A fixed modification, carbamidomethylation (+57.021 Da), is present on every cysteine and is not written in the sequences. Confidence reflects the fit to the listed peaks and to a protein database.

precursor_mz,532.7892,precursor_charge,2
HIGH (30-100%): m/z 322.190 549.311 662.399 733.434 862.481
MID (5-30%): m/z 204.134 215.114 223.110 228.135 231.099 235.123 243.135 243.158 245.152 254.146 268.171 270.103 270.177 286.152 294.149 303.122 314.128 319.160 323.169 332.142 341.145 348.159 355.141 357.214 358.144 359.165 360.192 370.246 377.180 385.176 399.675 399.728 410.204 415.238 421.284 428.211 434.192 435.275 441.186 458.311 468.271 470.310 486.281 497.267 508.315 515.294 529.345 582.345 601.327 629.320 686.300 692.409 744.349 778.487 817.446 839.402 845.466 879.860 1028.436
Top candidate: TTEAINLFR - 0.99
Modifications: none
Chemical formula: C47H77N13O15
Monoisotopic mass: 1063.5662 Da
Precursor error: -2.2 ppm
Share of listed intensity explained: 37%
Backbone bonds with an ion: 6 of 8
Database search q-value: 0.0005
Measured neutral mass: 1063.564 Da
Ion assignments:
ion	m/z
y2	322.19
b3	332.14
b4-H2O	385.18
int. EAIN	428.21
y3	435.28
y4	549.31
y5	662.40
y6	733.43
y7-NH3	845.47
y7	862.48

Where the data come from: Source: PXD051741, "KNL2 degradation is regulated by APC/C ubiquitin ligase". The biological source of the sample is Arabidopsis thaliana. Sample details: extract: IgG bead affinity purification, in-gel tryptic digest. Protein cleavage by trypsin. The mass spectrometer was maXis.